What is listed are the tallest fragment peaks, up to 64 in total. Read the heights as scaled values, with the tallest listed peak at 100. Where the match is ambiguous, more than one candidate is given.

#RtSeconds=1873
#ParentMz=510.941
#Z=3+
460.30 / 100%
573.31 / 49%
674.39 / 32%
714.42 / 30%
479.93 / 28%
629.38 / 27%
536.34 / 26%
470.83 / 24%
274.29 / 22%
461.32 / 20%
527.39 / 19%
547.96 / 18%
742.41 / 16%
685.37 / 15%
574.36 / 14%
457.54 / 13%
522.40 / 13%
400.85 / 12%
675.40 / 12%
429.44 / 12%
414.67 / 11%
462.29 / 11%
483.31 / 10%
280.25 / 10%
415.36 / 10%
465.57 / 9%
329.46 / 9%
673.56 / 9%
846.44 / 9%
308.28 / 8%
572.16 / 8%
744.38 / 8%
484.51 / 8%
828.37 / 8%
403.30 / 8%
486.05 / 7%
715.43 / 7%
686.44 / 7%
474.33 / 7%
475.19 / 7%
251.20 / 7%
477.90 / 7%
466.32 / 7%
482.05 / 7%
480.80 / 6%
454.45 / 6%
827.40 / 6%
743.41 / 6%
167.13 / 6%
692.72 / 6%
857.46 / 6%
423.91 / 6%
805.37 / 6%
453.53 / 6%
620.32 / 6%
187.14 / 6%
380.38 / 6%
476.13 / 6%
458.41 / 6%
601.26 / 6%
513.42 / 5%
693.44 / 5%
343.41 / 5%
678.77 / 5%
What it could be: {"KKDEALD(cam)TLGEVR": "85%"}
Mods: carbamidomethylation on D7; Calculated mass: 1529.8049 Da; Share of listed intensity explained: 56%; From protein: Poly granule-associated protein (PP_5008, Q88D20); Position in protein: 8-20; Precursor neutral mass: 1529.801 Da; Order taken from the database: K1-E4, A5-L6, V12-R13
What each peak is: [(460.30, "y4"), (573.31, "y5"), (674.39, "y6"), (479.93, "b8^2"), (629.38, "b11^2"), (536.34, "b9^2"), (470.83, "b8-18^2"), (274.29, "y2"), (461.32, "y4 M+1"), (527.39, "b9-18^2"), (685.37, "b6"), (574.36, "y5 M+1"), (675.40, "y6 M+1"), (429.44, "b7^2"), (483.31, "b4-18"), (846.44, "y7"), (403.30, "y3"), (686.44, "b6 M+1"), (251.20, "b4^2"), (857.46, "b7"), (423.91, "y7^2"), (343.41, "b6^2")]

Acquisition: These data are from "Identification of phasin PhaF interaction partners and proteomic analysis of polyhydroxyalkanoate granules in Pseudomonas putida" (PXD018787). In terms of species, the sample is from Pseudomonas putida KT2440. Experimental condition: strain: KT2440; material: PHA granules; medium: M63 nitrogen-limited minimal medium with 15 mM sodium octanoate; time: 24 hours; extract: sucrose gradient granule isolation. Protease: trypsin. Peptides were fragmented with CID and the spectra were recorded on LTQ Orbitrap Velos. MS2 resolution: low (0.5 m/z tolerance).